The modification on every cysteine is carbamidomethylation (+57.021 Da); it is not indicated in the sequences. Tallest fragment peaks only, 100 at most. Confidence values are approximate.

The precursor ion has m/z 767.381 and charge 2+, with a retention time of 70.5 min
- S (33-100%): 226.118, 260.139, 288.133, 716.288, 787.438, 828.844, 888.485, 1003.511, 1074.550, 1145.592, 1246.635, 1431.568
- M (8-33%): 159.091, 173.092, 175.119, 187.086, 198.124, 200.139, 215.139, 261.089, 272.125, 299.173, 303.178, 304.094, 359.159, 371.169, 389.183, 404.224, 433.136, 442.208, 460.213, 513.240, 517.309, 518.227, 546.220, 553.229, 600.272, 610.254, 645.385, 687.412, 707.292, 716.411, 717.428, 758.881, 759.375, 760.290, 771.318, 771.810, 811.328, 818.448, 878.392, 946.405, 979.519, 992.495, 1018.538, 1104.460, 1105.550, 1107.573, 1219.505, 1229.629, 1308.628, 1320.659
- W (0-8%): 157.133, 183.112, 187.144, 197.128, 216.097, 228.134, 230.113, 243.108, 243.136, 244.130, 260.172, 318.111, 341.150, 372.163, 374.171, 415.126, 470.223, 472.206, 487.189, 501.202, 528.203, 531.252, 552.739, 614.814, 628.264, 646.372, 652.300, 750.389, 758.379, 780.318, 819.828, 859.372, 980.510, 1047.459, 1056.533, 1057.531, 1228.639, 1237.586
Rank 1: TWTAADTAAQITQR, probability 99%
Modified residues: none; Monoisotopic mass: 1532.7583 Da; Cleavages seen: 11 of 13; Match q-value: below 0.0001; Neutral mass: 1532.747 Da
Annotation: 175.119 y(1); 303.178 y(2); 404.224 y(3); 517.309 y(4); 716.411 y(6); 787.438 y(7); 888.485 y(8); 1003.511 y(9); 1074.550 y(10); 1145.592 y(11); 1246.635 y(12); 288.133 b(2); 389.183 b(3); 460.213 b(4); 531.252 b(5); 1056.533 y(10)-H2O; 1057.531 y(10)-NH3; 1228.639 y(12)-H2O; 614.814 y(12)-H2O++; 371.169 b(3)-H2O; 442.208 b(4)-H2O; 513.240 b(5)-H2O; 628.264 b(6)-H2O; 260.139 a(2); 758.379 parent-H2O++; 758.881 parent-NH3++; 173.092 internal TA; 187.144 internal IT-CO; 197.128 internal IT-H2O; 215.139 internal IT; 226.118 internal TAA-H2O; 230.113 internal TQ; 244.130 internal TAA; 159.091 immonium W
Likely interfering peptide: DGMELVPQPDDGTSVCQCHR (3+), giving 304.094 b(3); 433.136 b(4); 472.206 y(3); 546.220 b(5); 760.290 y(5); 1104.460 y(9); 1431.568 y(12)

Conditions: organism=Cricetulus griseus. Conditions of this sample: strain: CHO-K1 (monoclonal antibody producing); material: cells; medium: SFM-II; treatment: temperature shift to 31 °C. The proteins had been digested by trypsin. The spectra come from Orbitrap Eclipse, and fragmentation was by HCD.